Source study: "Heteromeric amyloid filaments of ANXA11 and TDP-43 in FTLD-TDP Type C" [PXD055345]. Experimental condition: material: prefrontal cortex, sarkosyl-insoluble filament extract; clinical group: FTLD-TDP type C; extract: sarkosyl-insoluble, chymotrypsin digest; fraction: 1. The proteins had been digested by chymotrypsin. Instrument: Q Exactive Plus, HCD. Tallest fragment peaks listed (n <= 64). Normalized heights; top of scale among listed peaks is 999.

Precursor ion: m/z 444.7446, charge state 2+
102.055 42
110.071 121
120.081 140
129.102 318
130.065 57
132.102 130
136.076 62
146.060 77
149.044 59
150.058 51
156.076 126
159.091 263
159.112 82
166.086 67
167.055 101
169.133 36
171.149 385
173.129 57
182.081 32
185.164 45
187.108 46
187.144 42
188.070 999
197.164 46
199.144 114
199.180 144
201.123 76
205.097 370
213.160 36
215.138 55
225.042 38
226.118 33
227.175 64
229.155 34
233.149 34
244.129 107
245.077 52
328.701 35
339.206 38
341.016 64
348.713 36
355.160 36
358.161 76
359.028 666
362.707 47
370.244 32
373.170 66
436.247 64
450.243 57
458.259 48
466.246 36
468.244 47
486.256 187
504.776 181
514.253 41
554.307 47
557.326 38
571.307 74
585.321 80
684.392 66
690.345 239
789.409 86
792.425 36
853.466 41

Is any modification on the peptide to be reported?
No, none to report.

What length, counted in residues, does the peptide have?
Number of residues: 7.

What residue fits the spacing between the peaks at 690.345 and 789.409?
Delta = 99.064; match: valine (V) (residue mass 99.068).

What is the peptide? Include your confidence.
VVKDELW (good)

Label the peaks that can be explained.
205.097	y(1)
690.345	y(5)
789.409	y(6)
199.144	b(2)
571.307	b(5)
684.392	b(6)
171.149	a(2)
355.160	internal KDE-H2O
358.161	internal DEL
373.170	internal KDE
486.256	internal KDEL
102.055	E immonium
159.091	W immonium